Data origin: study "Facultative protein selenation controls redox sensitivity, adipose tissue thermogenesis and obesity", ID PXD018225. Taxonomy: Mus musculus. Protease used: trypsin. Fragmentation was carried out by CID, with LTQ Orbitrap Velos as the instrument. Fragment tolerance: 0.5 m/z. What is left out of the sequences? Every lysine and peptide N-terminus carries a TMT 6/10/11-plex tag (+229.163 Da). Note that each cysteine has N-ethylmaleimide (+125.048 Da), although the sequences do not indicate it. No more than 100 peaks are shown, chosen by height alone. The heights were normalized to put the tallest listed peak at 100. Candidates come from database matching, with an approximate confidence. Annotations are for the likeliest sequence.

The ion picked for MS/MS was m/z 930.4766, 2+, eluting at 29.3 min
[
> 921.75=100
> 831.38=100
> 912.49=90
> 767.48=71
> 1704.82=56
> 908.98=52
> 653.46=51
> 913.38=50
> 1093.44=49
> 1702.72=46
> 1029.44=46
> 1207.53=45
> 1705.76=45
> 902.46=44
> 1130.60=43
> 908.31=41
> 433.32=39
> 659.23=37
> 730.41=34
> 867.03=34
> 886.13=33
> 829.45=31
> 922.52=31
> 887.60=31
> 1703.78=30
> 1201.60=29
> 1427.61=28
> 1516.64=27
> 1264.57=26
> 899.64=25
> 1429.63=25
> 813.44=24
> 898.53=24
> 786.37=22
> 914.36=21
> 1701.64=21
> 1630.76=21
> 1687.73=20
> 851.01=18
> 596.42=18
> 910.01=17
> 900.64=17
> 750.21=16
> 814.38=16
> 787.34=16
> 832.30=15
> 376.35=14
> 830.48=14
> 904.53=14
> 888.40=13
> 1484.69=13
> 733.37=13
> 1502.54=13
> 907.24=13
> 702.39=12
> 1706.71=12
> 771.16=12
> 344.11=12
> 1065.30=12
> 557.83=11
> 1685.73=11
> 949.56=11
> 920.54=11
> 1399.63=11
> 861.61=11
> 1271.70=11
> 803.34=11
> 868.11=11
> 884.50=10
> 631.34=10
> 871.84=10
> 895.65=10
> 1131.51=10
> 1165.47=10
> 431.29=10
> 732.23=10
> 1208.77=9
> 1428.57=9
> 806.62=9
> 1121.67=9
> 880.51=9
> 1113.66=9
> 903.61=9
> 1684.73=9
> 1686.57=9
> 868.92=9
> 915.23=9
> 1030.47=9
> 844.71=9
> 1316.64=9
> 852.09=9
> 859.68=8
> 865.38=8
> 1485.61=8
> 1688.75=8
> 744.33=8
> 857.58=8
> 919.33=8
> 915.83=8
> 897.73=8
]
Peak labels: 376.35 (y1 +K), 433.32 (y2 +G), 596.42 (y3 +Y), 653.46 (y4 +G), 767.48 (y5 +N), 1029.44 (y7 +VY), 1130.60 (y8 +T), 1201.60 (y9 +A), 1429.63 (y10 +C), 1516.64 (y11 +S), 344.11 (b1 +N), 431.29 (b2 +S), 659.23 (b3 +C), 730.41 (b4 +A), 831.38 (b5 +T), 1093.44 (b7 +VY), 1207.53 (b8 +N), 1264.57 (b9 +G), 1427.61 (b10 +Y), 1484.69 (b11 +G), 813.44 (b5-H2O), 631.34 (a3), 702.39 (a4), 803.34 (a5), 921.75 (precursor-H2O 2+), 832.30 (b5 iso1), 1030.47 (y7 iso1), 1131.51 (y8 iso1), 1428.57 (b10 iso1), 1485.61 (b11 iso1)
Top hit: NSCATVYNGYGK, 99%
Mods: only the fixed ones
Chemical formula: C76[13C]8H128N18[15N]2O25S
Theoretical neutral mass: 1858.9289 Da
Mass error: +5.2 ppm
Backbone bonds with an ion: 10 of 11
Species: Mus musculus
Precursor neutral mass: 1858.939 Da
Stretches of unproven order: V6-Y7